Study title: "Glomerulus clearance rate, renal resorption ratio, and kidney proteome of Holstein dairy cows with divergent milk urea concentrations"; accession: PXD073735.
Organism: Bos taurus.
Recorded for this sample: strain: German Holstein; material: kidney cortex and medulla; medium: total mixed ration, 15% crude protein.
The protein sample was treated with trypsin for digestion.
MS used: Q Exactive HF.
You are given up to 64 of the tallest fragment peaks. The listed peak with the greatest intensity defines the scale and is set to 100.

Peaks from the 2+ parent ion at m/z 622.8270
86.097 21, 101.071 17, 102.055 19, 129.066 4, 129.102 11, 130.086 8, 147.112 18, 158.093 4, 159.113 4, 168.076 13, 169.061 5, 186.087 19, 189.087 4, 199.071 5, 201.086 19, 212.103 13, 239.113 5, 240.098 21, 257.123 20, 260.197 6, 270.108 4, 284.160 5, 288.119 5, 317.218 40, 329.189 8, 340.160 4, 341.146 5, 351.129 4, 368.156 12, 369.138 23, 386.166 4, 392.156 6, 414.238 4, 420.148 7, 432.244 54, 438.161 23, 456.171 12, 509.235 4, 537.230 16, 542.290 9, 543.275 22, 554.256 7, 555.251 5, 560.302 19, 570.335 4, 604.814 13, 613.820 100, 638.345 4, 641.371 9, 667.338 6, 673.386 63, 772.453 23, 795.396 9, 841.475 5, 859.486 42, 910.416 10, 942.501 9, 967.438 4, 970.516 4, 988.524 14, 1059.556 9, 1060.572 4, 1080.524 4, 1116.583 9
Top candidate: QGAESVLQN(+0.98)GLK
ID confidence: 99%
Also possible: n/a
PTMs: deamidation on N9
Intensity explained: 81%
From protein: Sodium-coupled monocarboxylate transporter 2 (SLC5A12, A7MBD8)
Protein's organism: Bos taurus
What each peak is:
86.097 21 (imm. L/I), 101.071 17 (a1), 102.055 19 (imm. E), 129.066 4 (int GA), 129.102 11 (y1-H2O), 130.086 8 (y1-NH3), 147.112 18 (y1), 158.093 4 (a2), 159.113 4 (unknown), 168.076 13 (b2-H2O), 169.061 5 (b2-NH3), 186.087 19 (b2), 189.087 4 (unknown), 199.071 5 (unknown), 201.086 19 (int AE), 212.103 13 (unknown), 239.113 5 (b3-H2O), 240.098 21 (b3-NH3), 257.123 20 (b3), 260.197 6 (y2), 270.108 4 (int AES-H2O), 284.160 5 (unknown), 288.119 5 (int AES), 317.218 40 (y3), 329.189 8 (unknown), 340.160 4 (unknown), 341.146 5 (unknown), 351.129 4 (unknown), 368.156 12 (b4-H2O), 369.138 23 (b4-NH3), 386.166 4 (b4), 392.156 6 (unknown), 414.238 4 (unknown), 420.148 7 (unknown), 432.244 54 (y4), 438.161 23 (unknown), 456.171 12 (b5-NH3), 509.235 4 (unknown), 537.230 16 (unknown), 542.290 9 (unknown), 543.275 22 (y5-NH3), 554.256 7 (b6-H2O), 555.251 5 (unknown), 560.302 19 (y5), 570.335 4 (unknown), 604.814 13 (unknown), 613.820 100 (parent-H2O++), 638.345 4 (unknown), 641.371 9 (unknown), 667.338 6 (b7-H2O), 673.386 63 (y6), 772.453 23 (y7), 795.396 9 (b8-H2O), 841.475 5 (y8-H2O), 859.486 42 (y8), 910.416 10 (b9-H2O), 942.501 9 (unknown), 967.438 4 (b10-H2O), 970.516 4 (y9-H2O), 988.524 14 (y9), 1059.556 9 (y10), 1060.572 4 (unknown), 1080.524 4 (b11-H2O), 1116.583 9 (y11)